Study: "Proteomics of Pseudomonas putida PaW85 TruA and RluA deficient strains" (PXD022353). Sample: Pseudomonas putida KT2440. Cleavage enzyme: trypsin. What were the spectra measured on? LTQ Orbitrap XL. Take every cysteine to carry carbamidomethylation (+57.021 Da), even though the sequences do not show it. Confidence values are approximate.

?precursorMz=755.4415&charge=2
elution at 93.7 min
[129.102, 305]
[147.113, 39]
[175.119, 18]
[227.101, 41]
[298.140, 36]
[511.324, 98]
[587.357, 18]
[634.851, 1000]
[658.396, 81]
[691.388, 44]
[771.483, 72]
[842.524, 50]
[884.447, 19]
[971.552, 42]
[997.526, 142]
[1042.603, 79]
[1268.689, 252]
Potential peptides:
* KLPEAEALAAVNKR (confidence 99%)
Modifications: none | Molecular formula: C66H116N20O20 | Precursor mass error: +0.6 ppm | Intensity explained: 74% | Bonds covered: 9 of 13 | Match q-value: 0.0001
Explained peaks: 634.851 (y12²⁺) | 1268.689 (y12) | 658.396 (y6) | 1042.603 (y10) | 771.483 (y7) | 842.524 (y8) | 691.388 (y13²⁺) | 971.552 (y9) | 227.101 (int PE) | 298.140 (int PEA) | 175.119 (y1) | 587.357 (y5)